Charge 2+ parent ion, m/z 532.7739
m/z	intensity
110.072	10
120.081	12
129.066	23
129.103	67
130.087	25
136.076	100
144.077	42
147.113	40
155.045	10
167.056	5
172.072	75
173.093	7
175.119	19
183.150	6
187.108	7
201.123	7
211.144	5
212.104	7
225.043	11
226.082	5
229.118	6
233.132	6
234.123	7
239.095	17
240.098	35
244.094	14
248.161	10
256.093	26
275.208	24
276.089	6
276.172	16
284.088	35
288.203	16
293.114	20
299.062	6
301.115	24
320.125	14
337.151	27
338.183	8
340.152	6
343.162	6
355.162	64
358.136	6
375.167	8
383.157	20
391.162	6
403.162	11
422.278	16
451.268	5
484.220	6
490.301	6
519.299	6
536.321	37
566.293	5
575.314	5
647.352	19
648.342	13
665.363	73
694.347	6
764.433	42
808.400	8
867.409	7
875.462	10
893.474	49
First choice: [Carbamyl]-QEVENFKK
Est. probability: 99%
Mods: carbamylation on the N-terminus
Error: +3.2 ppm
Peak annotations: b1 = 172.072; y5 = 665.363; y1-H2O = 129.103; y7 = 893.474; y6 = 764.433; a1 = 144.077; y1 = 147.113; y4 = 536.321; b2-NH3 = 284.088; y1-NH3 = 130.087; b2 = 301.115; y2 = 275.208; b3-NH3 = 383.157; y5-H2O = 647.352; int FK = 276.172; y3 = 422.278; int EN = 244.094; y5-NH3 = 648.342; imm F = 120.081; y7-H2O = 875.462; int EV-CO = 201.123; int VEN = 343.162; y4-NH3 = 519.299; int EV = 229.118; int ENF = 391.162; int EN-H2O = 226.082

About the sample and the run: Sample organism: Homo sapiens. Sample conditions: strain: HEK293T; material: cells; method: Q Exactive, data-dependent MS/MS. Protease: trypsin. Dissociation method: HCD.